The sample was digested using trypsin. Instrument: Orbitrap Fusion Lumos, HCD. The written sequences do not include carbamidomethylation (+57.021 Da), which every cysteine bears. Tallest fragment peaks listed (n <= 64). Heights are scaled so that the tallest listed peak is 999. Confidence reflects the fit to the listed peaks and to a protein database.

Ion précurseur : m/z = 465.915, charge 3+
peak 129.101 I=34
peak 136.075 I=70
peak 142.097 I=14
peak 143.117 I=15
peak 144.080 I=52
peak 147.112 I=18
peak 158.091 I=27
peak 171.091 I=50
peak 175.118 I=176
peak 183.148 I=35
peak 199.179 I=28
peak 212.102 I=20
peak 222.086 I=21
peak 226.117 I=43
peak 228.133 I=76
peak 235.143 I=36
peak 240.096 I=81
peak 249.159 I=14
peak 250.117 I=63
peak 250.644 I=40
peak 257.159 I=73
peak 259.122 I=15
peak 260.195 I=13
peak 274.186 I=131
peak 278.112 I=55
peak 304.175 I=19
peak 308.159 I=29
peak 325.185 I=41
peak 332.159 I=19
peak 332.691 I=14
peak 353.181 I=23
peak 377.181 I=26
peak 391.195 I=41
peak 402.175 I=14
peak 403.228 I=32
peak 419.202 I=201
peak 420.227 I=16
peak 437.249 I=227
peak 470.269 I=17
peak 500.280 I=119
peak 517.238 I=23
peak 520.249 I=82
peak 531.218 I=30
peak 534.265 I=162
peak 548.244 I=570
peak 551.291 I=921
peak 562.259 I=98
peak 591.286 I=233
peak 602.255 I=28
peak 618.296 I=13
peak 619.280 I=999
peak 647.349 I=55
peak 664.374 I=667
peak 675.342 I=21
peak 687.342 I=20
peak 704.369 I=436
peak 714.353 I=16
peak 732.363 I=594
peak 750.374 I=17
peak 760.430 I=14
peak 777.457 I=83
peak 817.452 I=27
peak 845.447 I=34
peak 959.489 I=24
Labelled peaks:
m/z 175.118: y1
m/z 274.186: y2
m/z 437.249: y3
m/z 551.291: y4
m/z 664.374: y5
m/z 332.691: y5^2+
m/z 777.457: y6
m/z 304.175: b2
m/z 419.202: b3
m/z 548.244: b4
m/z 619.280: b5
m/z 732.363: b6
m/z 845.447: b7
m/z 959.489: b8
m/z 158.091: y1-NH3
m/z 257.159: y2-NH3
m/z 534.265: y4-NH3
m/z 647.349: y5-NH3
m/z 760.430: y6-NH3
m/z 144.080: b2-NH3^2+
m/z 402.175: b3-NH3
m/z 531.218: b4-NH3
m/z 602.255: b5-NH3
m/z 714.353: b6-H2O
m/z 520.249: a4
m/z 591.286: a5
m/z 704.369: a6
m/z 817.452: a7
m/z 228.133: internal IN
m/z 250.117: internal NY-CO
m/z 278.112: internal NY
m/z 377.181: internal NYV
m/z 391.195: internal INY
m/z 136.075: Imm-Y
Potential peptides:
1. RFDEAIINYVR | 99%
PTMs: none
Intensity explained: 87%
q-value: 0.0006